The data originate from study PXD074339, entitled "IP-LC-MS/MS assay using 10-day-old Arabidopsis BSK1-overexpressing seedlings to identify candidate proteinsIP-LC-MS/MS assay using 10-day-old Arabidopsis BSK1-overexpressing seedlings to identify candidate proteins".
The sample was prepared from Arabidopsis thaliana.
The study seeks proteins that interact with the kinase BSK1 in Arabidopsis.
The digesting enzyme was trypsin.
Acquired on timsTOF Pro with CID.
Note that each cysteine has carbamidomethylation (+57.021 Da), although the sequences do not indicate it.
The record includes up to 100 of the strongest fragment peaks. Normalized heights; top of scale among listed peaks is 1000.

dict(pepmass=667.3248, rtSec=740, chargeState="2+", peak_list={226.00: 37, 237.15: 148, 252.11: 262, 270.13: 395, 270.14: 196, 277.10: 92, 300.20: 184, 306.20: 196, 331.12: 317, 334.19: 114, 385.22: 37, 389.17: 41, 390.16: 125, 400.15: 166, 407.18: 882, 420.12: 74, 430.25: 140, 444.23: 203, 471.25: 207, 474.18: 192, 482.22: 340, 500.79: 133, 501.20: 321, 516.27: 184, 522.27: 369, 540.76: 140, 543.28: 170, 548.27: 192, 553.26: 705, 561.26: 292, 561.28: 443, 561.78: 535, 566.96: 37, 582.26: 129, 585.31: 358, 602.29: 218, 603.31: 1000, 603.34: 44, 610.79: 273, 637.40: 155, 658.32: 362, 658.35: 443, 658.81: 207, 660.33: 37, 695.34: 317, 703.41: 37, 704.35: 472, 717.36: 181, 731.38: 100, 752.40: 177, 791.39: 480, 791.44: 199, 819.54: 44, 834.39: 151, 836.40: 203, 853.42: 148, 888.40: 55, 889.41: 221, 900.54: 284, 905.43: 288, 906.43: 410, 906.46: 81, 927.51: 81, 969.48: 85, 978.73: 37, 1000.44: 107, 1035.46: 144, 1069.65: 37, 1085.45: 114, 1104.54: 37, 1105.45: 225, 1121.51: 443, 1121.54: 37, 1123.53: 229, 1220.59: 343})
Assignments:
m/z 407.18: y3
m/z 603.31: y5
m/z 704.35: y6
m/z 791.39: y7
m/z 905.43: y8
m/z 1121.51: y10
m/z 561.26: y10^2
m/z 1220.59: y11
m/z 610.79: y11^2
m/z 543.28: b5
m/z 731.38: b7
m/z 252.11: y2-H2O
m/z 389.17: y3-H2O
m/z 390.16: y3-NH3
m/z 888.40: y8-NH3
m/z 658.32: precursor-H2O^2
m/z 658.81: precursor-NH3^2
m/z 334.19: internal PVH
m/z 471.25: internal PVHH
Call: IVSENSTPVHHN
Est. probability: 50%
Could also be: LVSENSTPVHHN 50%
I/L variants: identical fragment masses.
Neutral mass: 1332.635 Da